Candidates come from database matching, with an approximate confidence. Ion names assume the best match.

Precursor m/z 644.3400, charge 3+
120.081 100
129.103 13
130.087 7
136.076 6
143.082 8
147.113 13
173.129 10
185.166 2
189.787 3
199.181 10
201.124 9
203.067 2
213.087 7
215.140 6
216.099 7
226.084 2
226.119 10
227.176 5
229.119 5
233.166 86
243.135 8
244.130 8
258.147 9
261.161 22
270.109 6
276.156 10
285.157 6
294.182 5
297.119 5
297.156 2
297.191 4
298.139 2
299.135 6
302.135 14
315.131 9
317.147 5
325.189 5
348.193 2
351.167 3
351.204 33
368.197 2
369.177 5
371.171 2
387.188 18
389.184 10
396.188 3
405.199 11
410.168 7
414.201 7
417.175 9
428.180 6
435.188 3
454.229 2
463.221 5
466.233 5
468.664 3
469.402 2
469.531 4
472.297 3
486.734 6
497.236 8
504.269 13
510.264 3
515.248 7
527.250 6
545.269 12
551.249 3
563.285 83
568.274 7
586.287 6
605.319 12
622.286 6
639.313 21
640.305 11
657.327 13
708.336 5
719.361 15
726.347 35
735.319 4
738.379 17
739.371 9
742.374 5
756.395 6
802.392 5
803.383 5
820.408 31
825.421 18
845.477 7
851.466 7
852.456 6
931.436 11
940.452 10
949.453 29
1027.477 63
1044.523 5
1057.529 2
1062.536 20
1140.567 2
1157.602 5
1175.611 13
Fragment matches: y1-H2O (129.103), y1-NH3 (130.087), b2 (143.082), y1 (147.113), b3-H2O (226.119), b3 (244.130), y2-H2O (258.147), y2 (276.156), int(NAV) (285.157), int(ENA-H2O) (297.119), int(TNT-H2O) (299.135), int(ENA) (315.131), int(TNT) (317.147), b4-H2O (325.189), y3-H2O (387.188), y3 (405.199), int(VENA) (414.201), b5-H2O (454.229), y4 (504.269), b6-H2O (568.274), b6 (586.287), y5 (605.319), b7-H2O (639.313), b7-NH3 (640.305), b7 (657.327), y6 (719.361), b8-H2O (738.379), b8-NH3 (739.371), b8 (756.395), y7-H2O (802.392), y7-NH3 (803.383), y7 (820.408), b9-H2O (851.466), b9-NH3 (852.456), y8-H2O (931.436), y8 (949.453), y9-H2O (1044.523), y9 (1062.536), y10-H2O (1157.602), y10 (1175.611)
Suggested sequence: AATVENAVLLETNTVEEK
Chance of being right: 99%
Modifications: none | Molecular formula: C82H139N21O32 | Monoisotopic mass: 1929.9895 Da | Error: +4.5 ppm | Bond coverage: 14 of 17 | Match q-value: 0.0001 | Species: Homo sapiens | Measured neutral mass: 1929.998 Da | Order taken from the database: V4-N6

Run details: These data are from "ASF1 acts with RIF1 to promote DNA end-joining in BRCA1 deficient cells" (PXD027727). The origin of the sample is Homo sapiens. Recorded for this sample: strain: HEK293T; material: cells; genotype: SFB tag knock-in at endogenous RIF1 N-terminus; treatment: bait: SFB-RIF1; extract: chromatin fraction, tandem affinity purification. Proteins were cut into peptides with trypsin. Acquisition details: instrument Q Exactive HF, fragmentation HCD.